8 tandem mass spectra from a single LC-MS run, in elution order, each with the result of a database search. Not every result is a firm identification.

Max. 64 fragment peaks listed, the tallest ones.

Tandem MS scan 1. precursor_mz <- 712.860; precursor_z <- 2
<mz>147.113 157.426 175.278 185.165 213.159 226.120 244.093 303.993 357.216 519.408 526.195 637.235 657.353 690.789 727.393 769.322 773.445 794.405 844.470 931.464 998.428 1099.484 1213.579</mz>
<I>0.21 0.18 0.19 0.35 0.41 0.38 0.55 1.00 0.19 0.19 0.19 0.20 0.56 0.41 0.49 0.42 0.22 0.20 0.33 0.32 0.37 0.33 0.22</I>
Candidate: VLLTTQGTDM[+15.9949]MAK
Confidence: weak, 50%
Alternatives: VLLTTQGTDMM[+15.9949]AK - weak, 40%
The doubt is over which residue is modified.
Protein match: Cytoplasmic dynein 1 heavy chain 1 (dync1h1, Q2LEK1)
Taxon: Danio rerio
Ions assigned for the first candidate:
147.113,y1
185.165,a2
213.159,b2
769.322,y7
998.428,y9
1099.484,y10

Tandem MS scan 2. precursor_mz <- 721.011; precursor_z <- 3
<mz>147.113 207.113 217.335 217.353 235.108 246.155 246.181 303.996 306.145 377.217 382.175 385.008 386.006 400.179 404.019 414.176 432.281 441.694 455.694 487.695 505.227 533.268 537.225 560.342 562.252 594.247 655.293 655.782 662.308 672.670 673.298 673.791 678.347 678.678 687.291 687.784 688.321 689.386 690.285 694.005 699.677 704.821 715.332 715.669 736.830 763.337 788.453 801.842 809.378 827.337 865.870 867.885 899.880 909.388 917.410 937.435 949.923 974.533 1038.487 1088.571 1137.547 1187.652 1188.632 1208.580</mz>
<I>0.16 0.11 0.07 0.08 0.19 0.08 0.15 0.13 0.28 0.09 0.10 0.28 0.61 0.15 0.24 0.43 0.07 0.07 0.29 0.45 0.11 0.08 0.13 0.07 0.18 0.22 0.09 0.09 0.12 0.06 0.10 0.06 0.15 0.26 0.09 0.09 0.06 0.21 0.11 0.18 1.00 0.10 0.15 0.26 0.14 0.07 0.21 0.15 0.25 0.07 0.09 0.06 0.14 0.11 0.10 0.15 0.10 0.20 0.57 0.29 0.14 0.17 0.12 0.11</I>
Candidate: RM[+15.9949]EQEHM[+15.9949]VNWVEQSVVK
Confidence: very strong, 99%
Mods: oxidation on M2 and oxidation on M7
Protein match: ATP synthase subunit b (atp5pb, Q5XJJ3)
Taxon: Danio rerio
Order not shown by the fragments: R1-E5, S14-V15
Ions assigned:
147.113,y1
246.181,y2
414.176,b6++
432.281,y4
487.695,b7++
537.225,b8++
560.342,y5
594.247,b9++
687.291,b10++
689.386,y6
690.285,b5
699.677,precursor-CH4SO+++
715.332,precursor-NH3+++
715.669,precursor-NH3+++ isotope
736.830,b11++
788.453,y7
827.337,b6
899.880,b14-H2O++
949.923,b15-NH3++
974.533,y8
1088.571,y9
1187.652,y10
Likely co-fragmented peptide: YAAVTQFEATDAR, 2+, precursor 721.85. Ions: b2 235.108, y2 246.155, b3 306.145, y5 533.268, y6 662.308, y7 809.378, y8 937.435, y9 1038.487, y10 1137.547

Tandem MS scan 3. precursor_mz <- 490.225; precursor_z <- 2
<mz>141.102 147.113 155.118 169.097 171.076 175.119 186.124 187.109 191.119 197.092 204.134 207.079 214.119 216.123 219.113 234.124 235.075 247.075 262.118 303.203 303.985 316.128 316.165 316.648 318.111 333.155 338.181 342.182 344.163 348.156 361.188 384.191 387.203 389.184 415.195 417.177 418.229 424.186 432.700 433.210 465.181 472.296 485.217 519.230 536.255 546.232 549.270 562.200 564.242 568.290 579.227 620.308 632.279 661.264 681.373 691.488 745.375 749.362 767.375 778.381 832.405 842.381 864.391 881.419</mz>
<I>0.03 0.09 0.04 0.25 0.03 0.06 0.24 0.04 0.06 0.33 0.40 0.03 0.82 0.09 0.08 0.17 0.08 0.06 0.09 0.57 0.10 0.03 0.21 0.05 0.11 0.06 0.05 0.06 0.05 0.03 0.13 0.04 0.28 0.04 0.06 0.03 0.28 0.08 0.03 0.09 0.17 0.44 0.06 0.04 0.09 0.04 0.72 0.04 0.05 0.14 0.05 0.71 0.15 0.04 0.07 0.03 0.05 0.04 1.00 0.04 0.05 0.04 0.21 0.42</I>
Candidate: M[+15.9949]SLFM[+15.9949]YR
Confidence: strong, 90%
Mods: oxidation on M1 and oxidation on M5
Protein match: Phosphodiesterase (pde6a, Q800E7)
Taxon: Danio rerio
Order not shown by the fragments: none
Ions assigned:
171.076,b2-CH4SO
175.119,y1
207.079,a2
235.075,b2
316.648,y4++
338.181,y2
348.156,b3
485.217,y3
568.290,y4-CH4SO
632.279,y4
681.373,y5-CH4SO
745.375,y5
832.405,y6
Likely co-fragmented peptide: VNFAMDVGK, 2+, precursor 490.75. Ions: y1 147.113, y2 204.134, b2 214.119, y3 303.203, b3 361.188, y4 418.229, y5 549.270, y6 620.308, y7 767.375, y8 881.419

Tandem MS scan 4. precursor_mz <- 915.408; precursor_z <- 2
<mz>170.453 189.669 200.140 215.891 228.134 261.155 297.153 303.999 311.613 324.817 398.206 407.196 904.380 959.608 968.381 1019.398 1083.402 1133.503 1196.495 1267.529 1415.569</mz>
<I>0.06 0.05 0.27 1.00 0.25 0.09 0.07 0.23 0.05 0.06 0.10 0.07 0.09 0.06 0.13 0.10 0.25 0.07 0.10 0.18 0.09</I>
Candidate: NLSTFAIDGM[+15.9949]DC[+57.0215]EVNK
Confidence: strong, 90%
Mods: oxidation on M10 and carbamidomethylation on C12
Protein match: Glutamine amidotransferase-like class 1 domain-containing protein 3, mitochondrial (gatd3, F1QCN0)
Taxon: Danio rerio
Order not shown by the fragments: N1-L2, S3-F5, G9-V14, N15-K16
Ions assigned:
200.140,a2
228.134,b2
261.155,y2
297.153,b3-H2O
398.206,b4-H2O
904.380,y8-CH4SO
968.381,y8
1083.402,y9
1196.495,y10
1267.529,y11

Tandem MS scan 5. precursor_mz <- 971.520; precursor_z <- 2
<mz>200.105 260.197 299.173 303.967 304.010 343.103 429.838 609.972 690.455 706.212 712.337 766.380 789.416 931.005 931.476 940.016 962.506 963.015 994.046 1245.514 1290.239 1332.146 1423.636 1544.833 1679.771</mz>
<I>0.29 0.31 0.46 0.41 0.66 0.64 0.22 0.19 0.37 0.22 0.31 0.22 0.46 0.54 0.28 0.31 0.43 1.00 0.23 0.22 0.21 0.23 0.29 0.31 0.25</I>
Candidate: QAVVGDINIDKPGM[+15.9949]IDLK
Confidence: weak, 60%
Ions assigned:
200.105,b2
260.197,y2
299.173,b3
789.416,y7
962.506,precursor-H2O++
963.015,precursor-NH3++

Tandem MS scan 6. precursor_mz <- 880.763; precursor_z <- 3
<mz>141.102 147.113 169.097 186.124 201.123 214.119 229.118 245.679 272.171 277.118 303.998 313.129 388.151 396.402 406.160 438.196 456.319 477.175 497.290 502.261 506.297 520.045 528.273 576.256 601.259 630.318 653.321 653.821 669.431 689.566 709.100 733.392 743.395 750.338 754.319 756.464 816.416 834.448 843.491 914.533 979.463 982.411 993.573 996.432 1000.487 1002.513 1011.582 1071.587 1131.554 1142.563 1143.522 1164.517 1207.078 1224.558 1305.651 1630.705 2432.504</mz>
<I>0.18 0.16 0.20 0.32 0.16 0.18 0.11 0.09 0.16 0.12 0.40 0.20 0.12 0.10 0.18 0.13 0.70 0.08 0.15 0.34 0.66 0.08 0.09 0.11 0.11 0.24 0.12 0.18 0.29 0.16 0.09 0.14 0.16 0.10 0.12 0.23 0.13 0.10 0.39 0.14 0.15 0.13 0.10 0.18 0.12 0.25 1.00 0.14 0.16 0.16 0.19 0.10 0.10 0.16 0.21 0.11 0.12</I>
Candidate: VEPYSSTAM[+15.9949]IEFEEPASSGGVPVLK
Confidence: strong, 90%
Mods: oxidation on M9
Protein match: Neural cell adhesion molecule 1a isoform X1 (ncam1a, A0AB32TEP5)
Taxon: Danio rerio
Order not shown by the fragments: V1-E2, P3-M9, I10-E11, F12-E14, G19-V21, P22-L24
Ions assigned:
141.102,internal-PA-CO
147.113,y1
169.097,internal-PA
201.123,a2
214.119,internal-GGV
229.118,b2
277.118,internal-EF
388.151,internal-EFE-H2O
406.160,internal-EFE
456.319,y4
497.290,y11-H2O++
506.297,y11++
669.431,y7
756.464,y8
843.491,y9
914.533,y10
982.411,b9
993.573,y11-H2O
1011.582,y11
1224.558,b11

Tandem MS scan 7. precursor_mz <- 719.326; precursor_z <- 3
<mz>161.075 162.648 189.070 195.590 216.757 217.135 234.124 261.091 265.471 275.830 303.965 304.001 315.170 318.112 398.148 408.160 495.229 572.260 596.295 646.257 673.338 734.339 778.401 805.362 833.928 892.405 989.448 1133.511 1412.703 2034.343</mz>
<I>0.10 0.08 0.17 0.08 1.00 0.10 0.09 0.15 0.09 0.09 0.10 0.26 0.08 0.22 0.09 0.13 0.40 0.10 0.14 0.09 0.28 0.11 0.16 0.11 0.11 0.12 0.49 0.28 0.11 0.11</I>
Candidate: GMEMLSINFGSPSAQEDSQK
Confidence: strong, 90%
Mods: none
Protein match: Guanine nucleotide-binding protein G(T) subunit alpha-2 isoform X1 (gnat2, A0AC58G638)
Taxon: Danio rerio
Order not shown by the fragments: G1-M2, M4-F9, G10-S11, Q15-K20
Ions assigned:
161.075,a2
189.070,b2
318.112,b3
495.229,y9++
734.339,y6
805.362,y7
892.405,y8
989.448,y9
1133.511,y11

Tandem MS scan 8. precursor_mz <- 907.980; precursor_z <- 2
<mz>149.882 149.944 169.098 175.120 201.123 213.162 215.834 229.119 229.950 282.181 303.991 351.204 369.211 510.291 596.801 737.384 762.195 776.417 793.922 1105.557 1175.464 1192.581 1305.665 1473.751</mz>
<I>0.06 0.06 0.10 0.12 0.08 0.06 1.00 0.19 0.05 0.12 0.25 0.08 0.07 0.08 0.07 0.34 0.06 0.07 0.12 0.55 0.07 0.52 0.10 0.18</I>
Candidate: VELPALSPTMQMGTIAR
Confidence: strong, 90%
Mods: none
Protein match: Acetyltransferase component of pyruvate dehydrogenase complex (dlat, Q804C3)
Taxon: Danio rerio
Order not shown by the fragments: V1-E2, P4-A5, P8-M10, Q11-A16
Ions assigned:
169.098,internal-PA
175.120,y1
201.123,a2
229.119,b2
282.181,internal-LPA
369.211,internal-PALS
510.291,b5
596.801,y11++
737.384,y14++
776.417,y7
793.922,y15++
1105.557,y10
1192.581,y11
1305.665,y12
1473.751,y14

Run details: Organism(s): Danio rerio. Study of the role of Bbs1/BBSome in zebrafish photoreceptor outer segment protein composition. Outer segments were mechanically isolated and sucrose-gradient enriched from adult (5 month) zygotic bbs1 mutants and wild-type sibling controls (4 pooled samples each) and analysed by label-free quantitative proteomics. Outer segments isolated from dissected retinae, sucrose gradient enrichment, iST kit digestion (trypsin), iRT spike-in; nanoLC C18 (M-Class) on Q Exactive HF-X, DDA top20 HCD, label-free quantification. Experimental condition: material: photoreceptor outer segments (retina); genotype: bbs1 knockout; time: adult, 5 months; extract: sucrose gradient enriched outer segments. The sample was digested using trypsin. Precursor fragmentation: HCD.